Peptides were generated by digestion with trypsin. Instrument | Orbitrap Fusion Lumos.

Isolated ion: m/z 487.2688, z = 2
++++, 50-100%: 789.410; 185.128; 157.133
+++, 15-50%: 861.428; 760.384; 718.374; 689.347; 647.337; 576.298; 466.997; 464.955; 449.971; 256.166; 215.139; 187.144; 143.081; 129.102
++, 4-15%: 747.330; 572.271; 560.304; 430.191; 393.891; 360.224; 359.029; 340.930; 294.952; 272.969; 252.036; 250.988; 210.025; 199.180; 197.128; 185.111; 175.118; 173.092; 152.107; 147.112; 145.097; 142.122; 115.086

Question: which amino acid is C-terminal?
Lysine, i.e. K.

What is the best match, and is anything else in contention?
ALAAATDAAAK [secure]

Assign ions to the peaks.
[(147.112, "y1"), (360.224, "y4"), (576.298, "y6"), (647.337, "y7"), (718.374, "y8"), (789.410, "y9"), (185.128, "b2"), (256.166, "b3"), (129.102, "y1-H2O"), (157.133, "a2"), (115.086, "internal-AA-CO"), (143.081, "internal-AA"), (145.097, "internal-AT-CO"), (173.092, "internal-AT")]